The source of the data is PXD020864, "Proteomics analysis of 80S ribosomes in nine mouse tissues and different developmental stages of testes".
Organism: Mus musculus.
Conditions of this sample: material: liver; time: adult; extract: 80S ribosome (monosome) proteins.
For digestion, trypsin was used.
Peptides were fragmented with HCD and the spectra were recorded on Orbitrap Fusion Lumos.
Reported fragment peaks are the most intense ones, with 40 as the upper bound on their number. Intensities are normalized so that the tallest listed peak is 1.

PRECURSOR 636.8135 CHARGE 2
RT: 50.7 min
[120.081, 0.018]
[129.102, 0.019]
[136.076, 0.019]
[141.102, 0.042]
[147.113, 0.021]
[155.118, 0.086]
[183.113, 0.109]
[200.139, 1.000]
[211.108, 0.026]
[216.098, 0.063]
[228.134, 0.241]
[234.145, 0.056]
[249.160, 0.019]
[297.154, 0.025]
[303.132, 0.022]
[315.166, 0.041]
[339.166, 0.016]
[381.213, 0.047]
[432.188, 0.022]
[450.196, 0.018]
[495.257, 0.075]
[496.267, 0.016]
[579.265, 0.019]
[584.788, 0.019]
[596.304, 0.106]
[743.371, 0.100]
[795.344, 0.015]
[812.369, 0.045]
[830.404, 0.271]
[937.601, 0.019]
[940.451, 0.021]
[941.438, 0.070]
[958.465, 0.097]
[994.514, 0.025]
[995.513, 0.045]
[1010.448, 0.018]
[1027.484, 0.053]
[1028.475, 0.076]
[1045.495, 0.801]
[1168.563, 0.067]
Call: NISQSFTNFSK
Certainty: very strong
Elemental formula: C56H85N15O19; Matched intensity: 84%; Backbone bonds with an ion: 9 of 10; Organism: Mus musculus; Precursor neutral mass: 1271.612 Da; Residues whose order the peaks leave open: N1-I2
Interpreted peaks: 120.081 [Imm-F]; 129.102 [y1-H2O]; 147.113 [y1]; 200.139 [a2]; 211.108 [b2-NH3]; 216.098 [internal SQ]; 228.134 [b2]; 234.145 [y2]; 297.154 [b3-H2O]; 303.132 [internal SQS]; 315.166 [b3]; 381.213 [y3]; 450.196 [internal SQSF]; 495.257 [y4]; 596.304 [y5]; 743.371 [y6]; 830.404 [y7]; 940.451 [y8-H2O]; 941.438 [y8-NH3]; 958.465 [y8]; 1027.484 [y9-H2O]; 1028.475 [y9-NH3]; 1045.495 [y9]